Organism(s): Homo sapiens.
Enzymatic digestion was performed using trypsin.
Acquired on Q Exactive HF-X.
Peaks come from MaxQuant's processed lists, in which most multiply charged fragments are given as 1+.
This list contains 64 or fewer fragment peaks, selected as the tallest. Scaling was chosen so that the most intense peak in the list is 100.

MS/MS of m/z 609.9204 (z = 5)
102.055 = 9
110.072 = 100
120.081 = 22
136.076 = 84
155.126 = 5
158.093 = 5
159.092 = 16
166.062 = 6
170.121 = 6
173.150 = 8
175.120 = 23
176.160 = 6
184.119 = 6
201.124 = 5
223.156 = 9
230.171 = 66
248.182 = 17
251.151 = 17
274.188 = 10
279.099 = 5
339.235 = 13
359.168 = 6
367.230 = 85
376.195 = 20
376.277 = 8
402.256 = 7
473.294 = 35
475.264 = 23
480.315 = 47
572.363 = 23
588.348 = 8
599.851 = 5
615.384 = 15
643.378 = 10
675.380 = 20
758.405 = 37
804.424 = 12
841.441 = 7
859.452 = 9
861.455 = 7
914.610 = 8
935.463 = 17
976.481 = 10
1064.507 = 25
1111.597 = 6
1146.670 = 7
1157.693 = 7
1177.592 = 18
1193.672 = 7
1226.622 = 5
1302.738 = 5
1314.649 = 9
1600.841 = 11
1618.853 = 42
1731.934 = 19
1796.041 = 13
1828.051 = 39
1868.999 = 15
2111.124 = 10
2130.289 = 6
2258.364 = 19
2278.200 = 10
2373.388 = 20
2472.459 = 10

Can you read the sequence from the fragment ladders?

The precursor, m/z 609.9204 with charge state 5+, has neutral mass 3044.566 Da.

The y-ion series, read from the C-terminus, with a start of 19.018 (water plus a proton):
y1 175.120: +156.102 = R
y3 376.195: +201.075 = a gap that may be N + S (this step gives no order)
y4 475.264: +99.069 = V
y5 588.348: +113.084 = L/I
y6 675.380: +87.032 = S
y7 804.424: +129.044 = E
y8 935.463: +131.039 = M
y9 1064.507: +129.044 = E
y10 1177.592: +113.085 = L/I
y11 1314.649: +137.057 = H
Difference between MH+ and the last y ion: 1730.92 = an unassigned stretch

Start at 1.007 (a proton) and follow the b series from the N-terminus:
b1 367.230: +366.223 = H with the terminal +229.16
b2 480.315: +113.085 = L/I
b3 643.378: +163.063 = Y
b4 758.405: +115.027 = D
b5 859.452: +101.047 = T
b ion 1618.853: +759.401 = an unassigned stretch
b ion 1731.934: +113.081 = L/I
b ion 1868.999: +137.065 = H
b ion 2111.124: +242.125 = a gap that may be E + L/I (this step gives no order)

Partial sequence: [TMT6plex]-HLYDT(759.401 Da)LHLEMESLV(201.075 Da)R. L is written for L/I.

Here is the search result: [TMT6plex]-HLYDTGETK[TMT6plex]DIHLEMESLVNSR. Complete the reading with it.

759.401 Da is GETK[TMT6plex]D, whose residues add up to 759.397.
201.075 Da is NS, whose residues add up to 201.075.
Whole peptide: calculated 3044.564 Da, measured 3044.566.

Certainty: high, 99%
Fragment ions:
  102.055 imm(E)
  110.072 imm(H)
  136.076 imm(Y)
  158.093 y1-17
  175.120 y1
  184.119 b1^2
  201.124 internal-SL
  223.156 internal-IH-28
  230.171 intact tag
  251.151 internal-IH
  279.099 internal-YD
  339.235 a1
  359.168 y3-17
  367.230 b1
  376.195 y3
  473.294 internal-K[TMT6plex]D
  475.264 y4
  480.315 b2
  588.348 y5
  615.384 a3
  643.378 b3
  675.380 y6
  758.405 b4
  804.424 y7
  841.441 b5-18
  859.452 b5
  935.463 y8
  1064.507 y9
  1177.592 y10
  1314.649 y11
  1600.841 b10-18
  1618.853 b10
  1731.934 b11
  1868.999 b12
  2111.124 b14